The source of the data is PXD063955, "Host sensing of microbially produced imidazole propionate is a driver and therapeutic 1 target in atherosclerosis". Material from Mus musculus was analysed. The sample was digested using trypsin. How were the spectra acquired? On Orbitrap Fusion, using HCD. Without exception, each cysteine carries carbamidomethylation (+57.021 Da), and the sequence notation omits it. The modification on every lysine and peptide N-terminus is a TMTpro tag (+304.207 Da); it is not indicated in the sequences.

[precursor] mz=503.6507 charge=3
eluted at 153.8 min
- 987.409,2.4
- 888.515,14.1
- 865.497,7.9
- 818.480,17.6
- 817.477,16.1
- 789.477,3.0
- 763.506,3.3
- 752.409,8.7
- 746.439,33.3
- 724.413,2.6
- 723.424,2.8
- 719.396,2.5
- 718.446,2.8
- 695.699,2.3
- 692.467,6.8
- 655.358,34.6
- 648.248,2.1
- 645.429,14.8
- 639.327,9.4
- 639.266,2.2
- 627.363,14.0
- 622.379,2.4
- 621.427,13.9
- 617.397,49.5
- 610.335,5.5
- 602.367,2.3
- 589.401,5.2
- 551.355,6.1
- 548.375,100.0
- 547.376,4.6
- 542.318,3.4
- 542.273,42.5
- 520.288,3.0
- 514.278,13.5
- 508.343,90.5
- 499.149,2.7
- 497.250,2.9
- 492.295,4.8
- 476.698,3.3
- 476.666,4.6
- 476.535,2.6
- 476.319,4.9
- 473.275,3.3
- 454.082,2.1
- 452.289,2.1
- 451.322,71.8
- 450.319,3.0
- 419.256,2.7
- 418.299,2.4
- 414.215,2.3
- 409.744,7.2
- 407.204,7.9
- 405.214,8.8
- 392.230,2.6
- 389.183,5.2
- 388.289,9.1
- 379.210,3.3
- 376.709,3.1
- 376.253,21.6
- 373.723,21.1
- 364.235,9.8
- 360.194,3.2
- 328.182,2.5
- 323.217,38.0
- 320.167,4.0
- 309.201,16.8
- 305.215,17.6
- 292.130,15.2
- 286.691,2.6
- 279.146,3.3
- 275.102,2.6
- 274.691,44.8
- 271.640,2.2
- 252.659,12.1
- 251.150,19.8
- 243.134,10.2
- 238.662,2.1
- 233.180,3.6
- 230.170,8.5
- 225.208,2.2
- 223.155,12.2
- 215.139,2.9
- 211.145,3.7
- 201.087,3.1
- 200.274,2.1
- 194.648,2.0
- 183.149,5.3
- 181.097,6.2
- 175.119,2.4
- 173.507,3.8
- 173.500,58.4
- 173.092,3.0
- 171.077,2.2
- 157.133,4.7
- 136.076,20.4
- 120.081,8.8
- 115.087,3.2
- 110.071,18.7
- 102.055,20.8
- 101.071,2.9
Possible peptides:
#1 AQLEAALGK	99%
Modified residues: only the fixed ones | Formula: C55[13C]14H119N13[15N]4O19 | Theoretical neutral mass: 1507.9219 Da | Share of listed intensity explained: 33% | Bonds covered: 7 of 8 | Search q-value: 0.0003 | Precursor neutral mass: 1507.930 Da | Order not shown by the fragments: Q2-L3
Peak identities: Q immonium (101.071); E immonium (102.055); intact tag (305.215); b1 (376.253); y1 (451.322); a2 (476.319); y2 (508.343); a3 (589.401); b3 (617.397); y3 (621.427); y4 (692.467); a4 (718.446); b4 (746.439); y5 (763.506); a5 (789.477); b5 (817.477); b6 (888.515)